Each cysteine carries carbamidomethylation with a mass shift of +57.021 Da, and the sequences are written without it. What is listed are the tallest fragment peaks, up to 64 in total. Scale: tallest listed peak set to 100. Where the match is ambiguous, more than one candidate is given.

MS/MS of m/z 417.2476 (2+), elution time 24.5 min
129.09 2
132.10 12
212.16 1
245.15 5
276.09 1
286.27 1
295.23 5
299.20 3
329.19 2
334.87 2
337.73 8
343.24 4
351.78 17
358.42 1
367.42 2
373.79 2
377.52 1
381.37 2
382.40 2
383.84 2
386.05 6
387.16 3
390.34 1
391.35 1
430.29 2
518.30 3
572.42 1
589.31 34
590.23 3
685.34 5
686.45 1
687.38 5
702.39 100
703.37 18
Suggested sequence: KFQNALL [probable, 90%]
Modified residues: none; Elemental formula: C39H64N10O10; Monoisotopic mass: 832.4807 Da; Mass error: -0.0 ppm; Cleavages seen: 4 of 6; Residues the ladder does not order: K1-Q3
Peaks accounted for:
129.09 2 unknown
132.10 12 y1
212.16 1 unknown
245.15 5 y2
276.09 1 unknown
286.27 1 unknown
295.23 5 b5++
299.20 3 y3-NH3
329.19 2 unknown
334.87 2 unknown
337.73 8 unknown
343.24 4 unknown
351.78 17 b6++
358.42 1 unknown
367.42 2 unknown
373.79 2 unknown
377.52 1 unknown
381.37 2 unknown
382.40 2 unknown
383.84 2 unknown
386.05 6 unknown
387.16 3 unknown
390.34 1 unknown
391.35 1 unknown
430.29 2 y4
518.30 3 b4
572.42 1 unknown
589.31 34 b5
590.23 3 b5 M+1
685.34 5 b6-NH3
686.45 1 b6-NH3 M+1
687.38 5 y6-H2O
702.39 100 b6
703.37 18 b6 M+1

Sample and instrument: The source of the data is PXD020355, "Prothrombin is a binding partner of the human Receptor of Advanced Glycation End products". The sample under study is from Homo sapiens. Experimental condition: material: plasma; extract: pull-down eluate, SDS-PAGE gel band, trypsin and chymotrypsin in-gel digest; fraction: gel spot 35. Protein cleavage by chymotrypsin. MS2 spectra: CID, acquired on LTQ Orbitrap. Fragment masses are of low resolution, good to about 0.5 m/z.